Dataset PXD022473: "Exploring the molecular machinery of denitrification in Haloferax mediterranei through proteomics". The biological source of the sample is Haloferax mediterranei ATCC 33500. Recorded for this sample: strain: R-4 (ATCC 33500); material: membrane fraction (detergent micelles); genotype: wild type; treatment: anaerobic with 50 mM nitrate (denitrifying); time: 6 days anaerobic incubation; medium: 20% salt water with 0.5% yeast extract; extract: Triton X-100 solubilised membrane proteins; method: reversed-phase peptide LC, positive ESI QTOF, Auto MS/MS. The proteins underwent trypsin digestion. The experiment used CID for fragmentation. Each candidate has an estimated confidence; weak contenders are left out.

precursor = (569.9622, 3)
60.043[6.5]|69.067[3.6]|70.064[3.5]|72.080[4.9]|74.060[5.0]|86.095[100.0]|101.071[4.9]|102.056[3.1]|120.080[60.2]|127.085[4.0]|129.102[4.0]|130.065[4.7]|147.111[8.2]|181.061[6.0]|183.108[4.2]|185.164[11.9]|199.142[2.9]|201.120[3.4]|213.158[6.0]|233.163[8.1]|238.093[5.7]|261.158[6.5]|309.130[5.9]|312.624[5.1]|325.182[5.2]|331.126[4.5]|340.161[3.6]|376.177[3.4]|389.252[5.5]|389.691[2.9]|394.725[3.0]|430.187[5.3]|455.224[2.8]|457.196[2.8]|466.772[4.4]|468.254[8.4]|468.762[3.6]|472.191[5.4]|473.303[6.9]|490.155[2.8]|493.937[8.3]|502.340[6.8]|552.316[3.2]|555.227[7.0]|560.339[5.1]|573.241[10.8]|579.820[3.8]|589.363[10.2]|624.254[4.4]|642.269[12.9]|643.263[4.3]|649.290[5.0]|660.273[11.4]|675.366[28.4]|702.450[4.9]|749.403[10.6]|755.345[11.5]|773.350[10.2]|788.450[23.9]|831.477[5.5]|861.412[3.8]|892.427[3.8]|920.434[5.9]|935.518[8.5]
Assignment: (+43.01)-GHAYTSLFIDSQVVK
Assignment confidence: very likely
Calculated mass: 1706.8628 Da
Mass error: +1.2 ppm
Share of listed intensity explained: 69%
Backbone bonds with an ion: 11 of 14
Protein match: Nitrous-oxide reductase (nosZ, I3R9L6)
Protein positions: 422-436
Identified fragments: 147.111 y1 | 74.060 y1++ | 473.303 y4 | 560.339 y5 | 675.366 y6 | 788.450 y7 | 394.725 y7++ | 935.518 y8 | 468.254 y8++ | 238.093 b2 | 309.130 b3 | 472.191 b4 | 573.241 b5 | 660.273 b6 | 773.350 b7 | 920.434 b8 | 129.102 y1-H2O | 555.227 b5-H2O | 642.269 b6-H2O | 755.345 b7-H2O | 892.427 a8 | 199.142 int VV | 233.163 int LF-CO | 261.158 int LF | 331.126 int DSQ | 72.080 immonium V | 86.095 immonium L/I | 101.071 immonium Q | 120.080 immonium F